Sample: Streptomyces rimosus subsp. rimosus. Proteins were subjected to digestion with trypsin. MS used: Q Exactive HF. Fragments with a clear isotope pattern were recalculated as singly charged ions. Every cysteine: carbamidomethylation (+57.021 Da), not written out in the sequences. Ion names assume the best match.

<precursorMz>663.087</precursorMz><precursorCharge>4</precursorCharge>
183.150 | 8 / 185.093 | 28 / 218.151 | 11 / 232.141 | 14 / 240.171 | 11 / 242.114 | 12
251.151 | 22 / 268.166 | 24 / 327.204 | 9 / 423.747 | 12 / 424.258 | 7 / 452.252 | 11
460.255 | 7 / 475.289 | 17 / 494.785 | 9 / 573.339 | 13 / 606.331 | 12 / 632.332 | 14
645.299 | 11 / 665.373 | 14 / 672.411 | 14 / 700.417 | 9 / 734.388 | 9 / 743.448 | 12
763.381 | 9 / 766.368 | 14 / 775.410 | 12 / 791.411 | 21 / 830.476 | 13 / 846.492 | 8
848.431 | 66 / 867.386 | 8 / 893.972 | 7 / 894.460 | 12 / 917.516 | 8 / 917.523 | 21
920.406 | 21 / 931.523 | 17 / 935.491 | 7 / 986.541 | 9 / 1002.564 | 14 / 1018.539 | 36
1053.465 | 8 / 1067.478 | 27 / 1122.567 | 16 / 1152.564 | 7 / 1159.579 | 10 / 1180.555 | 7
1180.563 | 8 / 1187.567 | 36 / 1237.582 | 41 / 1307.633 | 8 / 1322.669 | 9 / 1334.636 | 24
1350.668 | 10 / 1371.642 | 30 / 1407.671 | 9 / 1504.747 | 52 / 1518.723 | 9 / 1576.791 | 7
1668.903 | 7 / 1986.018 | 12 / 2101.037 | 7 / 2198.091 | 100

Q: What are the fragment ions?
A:
b2: 185.093
y2: 218.151
int(SPG): 242.114
int(PGI): 268.166
a5: 424.258
b5: 452.252
y5: 475.289
y6: 606.331
y8: 734.388
y9: 791.411
y10: 848.431
y12: 1018.539
b13: 1371.642
b14: 1518.723
y17: 1668.903
y20: 1986.018
y21: 2101.037
y22: 2198.091

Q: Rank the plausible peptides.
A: PSPGIPDAMDRPHFIGIGGAGMSGIAK - 0.98

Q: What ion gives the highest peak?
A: For m/z 2198.091, the assignment is y22: the last 22 residues (PDAMDRPHFIGIGGAGMSGIAK), charge 1+.